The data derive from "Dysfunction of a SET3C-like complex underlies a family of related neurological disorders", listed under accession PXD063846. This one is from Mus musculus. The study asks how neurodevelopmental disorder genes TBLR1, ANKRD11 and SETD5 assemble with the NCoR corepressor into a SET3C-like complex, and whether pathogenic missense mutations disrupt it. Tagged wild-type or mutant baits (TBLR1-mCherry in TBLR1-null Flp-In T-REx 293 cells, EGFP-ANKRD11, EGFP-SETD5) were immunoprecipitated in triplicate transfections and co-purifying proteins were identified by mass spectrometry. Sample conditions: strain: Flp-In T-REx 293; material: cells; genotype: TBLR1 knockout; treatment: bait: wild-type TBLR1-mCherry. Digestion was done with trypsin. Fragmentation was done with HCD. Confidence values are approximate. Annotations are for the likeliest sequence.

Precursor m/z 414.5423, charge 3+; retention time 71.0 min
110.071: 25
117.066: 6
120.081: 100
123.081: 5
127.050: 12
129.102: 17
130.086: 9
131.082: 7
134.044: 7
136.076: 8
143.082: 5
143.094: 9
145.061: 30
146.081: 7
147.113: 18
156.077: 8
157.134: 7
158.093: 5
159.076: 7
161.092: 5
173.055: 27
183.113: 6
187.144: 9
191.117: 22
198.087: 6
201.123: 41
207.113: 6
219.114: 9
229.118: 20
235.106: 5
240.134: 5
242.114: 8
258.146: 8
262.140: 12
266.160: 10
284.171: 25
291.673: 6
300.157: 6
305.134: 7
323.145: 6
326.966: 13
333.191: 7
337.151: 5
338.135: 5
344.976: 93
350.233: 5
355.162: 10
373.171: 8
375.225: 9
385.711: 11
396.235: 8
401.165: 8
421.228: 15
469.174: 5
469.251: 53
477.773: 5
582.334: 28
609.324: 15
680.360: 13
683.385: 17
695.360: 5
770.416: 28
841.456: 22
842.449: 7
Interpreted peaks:
- y1, 147.113
- y2, 284.171
- y4, 469.251
- y5, 582.334
- y5++, 291.673
- y6, 683.385
- y7, 770.416
- y7++, 385.711
- y8, 841.456
- y8++, 421.228
- y9++, 477.773
- b2, 173.055
- b4, 401.165
- y1-H2O, 129.102
- y1-NH3, 130.086
- y2-H2O, 266.160
- y6-H2O++, 333.191
- a2, 145.061
- a4, 373.171
- internal N(deam)LA, 300.157
- internal GQH, 323.145
- imm. H, 110.071
Assignment: DGN(deam)LASTLGQHK
ID confidence: secure, 98%
Mass error: +0.2 ppm; Backbone bonds with an ion: 9 of 11; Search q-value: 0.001